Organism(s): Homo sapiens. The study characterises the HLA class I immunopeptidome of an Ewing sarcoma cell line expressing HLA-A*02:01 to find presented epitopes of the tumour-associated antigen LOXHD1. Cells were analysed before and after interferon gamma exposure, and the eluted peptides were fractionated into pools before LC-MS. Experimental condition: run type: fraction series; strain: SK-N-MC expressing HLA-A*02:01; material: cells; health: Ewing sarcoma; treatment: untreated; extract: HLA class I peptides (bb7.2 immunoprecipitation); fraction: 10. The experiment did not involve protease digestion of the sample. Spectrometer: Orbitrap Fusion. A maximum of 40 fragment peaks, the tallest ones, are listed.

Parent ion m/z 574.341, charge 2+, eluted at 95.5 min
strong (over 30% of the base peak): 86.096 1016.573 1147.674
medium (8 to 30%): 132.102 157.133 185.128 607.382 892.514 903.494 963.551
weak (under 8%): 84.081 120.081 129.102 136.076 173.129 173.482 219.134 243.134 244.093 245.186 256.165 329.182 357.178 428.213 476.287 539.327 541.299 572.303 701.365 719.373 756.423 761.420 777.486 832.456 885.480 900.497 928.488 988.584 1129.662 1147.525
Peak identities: precursor at 1147.674, imm L/I at 86.096, b_10 at 1016.573, y_9 at 963.551, a_2 at 157.133, b_2 at 185.128, b_9 at 903.494, y_1 at 132.102, y_8 at 892.514, y_5 at 607.382, y_7 at 777.486, b_6 at 541.299, int(IKSF) at 476.287, a_10 at 988.584, imm K-NH3 at 84.081, b_9-H2O at 885.480, imm F at 120.081, b_8 at 756.423, y_2 at 245.186, int(LADG) at 357.178, int(ADG) at 244.093, b_3 at 256.165, b_5 at 428.213
Best candidate: ALADGIKSFLL (almost certain)
PTMs: none; Chemical formula: C54H90N12O15; Share of listed intensity explained: 87%; Cleavages seen: 8 of 10; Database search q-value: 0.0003; Protein match: Phosphatidylinositol 3-kinase regulatory subunit beta (PIK3R2, O00459); Precursor neutral mass: 1146.667 Da; Order not shown by the fragments: A1-L2, K7-S8